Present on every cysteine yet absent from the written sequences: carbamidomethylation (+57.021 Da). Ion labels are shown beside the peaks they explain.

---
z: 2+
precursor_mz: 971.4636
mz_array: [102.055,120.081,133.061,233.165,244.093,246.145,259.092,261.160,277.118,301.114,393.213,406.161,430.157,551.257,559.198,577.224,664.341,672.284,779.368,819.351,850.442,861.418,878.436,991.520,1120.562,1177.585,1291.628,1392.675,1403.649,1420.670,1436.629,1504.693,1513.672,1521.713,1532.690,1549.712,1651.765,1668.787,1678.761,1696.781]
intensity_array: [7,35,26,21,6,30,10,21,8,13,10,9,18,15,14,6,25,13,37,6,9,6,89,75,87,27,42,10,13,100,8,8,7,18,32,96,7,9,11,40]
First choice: unidentified
Observed mass: 1940.913 Da

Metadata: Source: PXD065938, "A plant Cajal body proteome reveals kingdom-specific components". Sample source (organism): Nicotiana benthamiana. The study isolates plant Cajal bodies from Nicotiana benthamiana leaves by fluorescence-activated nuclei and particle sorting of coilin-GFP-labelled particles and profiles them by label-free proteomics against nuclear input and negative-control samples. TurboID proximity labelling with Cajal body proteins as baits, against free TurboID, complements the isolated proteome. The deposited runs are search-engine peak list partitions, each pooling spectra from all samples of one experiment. Experimental condition: material: leaf nuclear fractions and isolated Cajal bodies; extract: fluorescence-activated sorted nuclei and particles, crosslink reversed; method: label-free, Orbitrap Exploris 480, top20 HCD; pooled peak list. Protease: trypsin. Note that fragments of known charge are reported as if singly charged.